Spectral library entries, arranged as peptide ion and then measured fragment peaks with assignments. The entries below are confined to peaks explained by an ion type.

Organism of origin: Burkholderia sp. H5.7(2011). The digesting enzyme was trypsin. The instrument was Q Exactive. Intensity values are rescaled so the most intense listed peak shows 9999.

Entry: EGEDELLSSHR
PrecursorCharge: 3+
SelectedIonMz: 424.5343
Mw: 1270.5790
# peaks
102.056|4069 (a1+); 110.072|806 (immonium H); 159.077|683 (a2+); 169.061|3095 (b2-H2O+); 175.119|3086 (y1+); 187.072|837 (b2+);
217.082|1120 (ED-CO internal); 227.067|710 (ED-H2O internal); 243.625|1111 (y4++); 245.077|3327 (ED internal); 298.104|947 (b3-H2O+); 300.167|1153 (y5++);
312.181|1006 (y2+); 358.161|939 (DEL internal); 399.210|2380 (y3+); 412.225|619 (y7-H2O++); 413.132|1025 (b4-H2O+); 486.243|9999 (y4+);
599.327|4523 (y5+); 712.408|1006 (y6+)
Chance of being right: 99%

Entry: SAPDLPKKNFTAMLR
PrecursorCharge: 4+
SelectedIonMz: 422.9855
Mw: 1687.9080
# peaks
120.081|1876 (immonium F); 131.082|9999 (a2+); 141.102|1143 (AP-CO internal); 159.077|2632 (b2+); 169.097|1799 (AP internal); 175.119|2130 (y1+);
185.092|1498 (PD-CO internal); 213.087|5629 (PD internal); 226.155|2312 (PK internal); 288.203|1180 (y2+); 326.173|1098 (PDL internal); 419.244|1500 (y3+);
490.281|3405 (y4+); 510.955|2590 (y13+++); 554.821|916 (y9++); 591.328|2411 (y5+); 603.345|4838 (y10++); 659.887|1415 (y11++);
660.391|1424 (y11++ 13C); 717.403|2140 (y12++); 738.398|1457 (y6+); 852.442|2346 (y7+); 980.536|1817 (y8+)
Chance of being right: 99%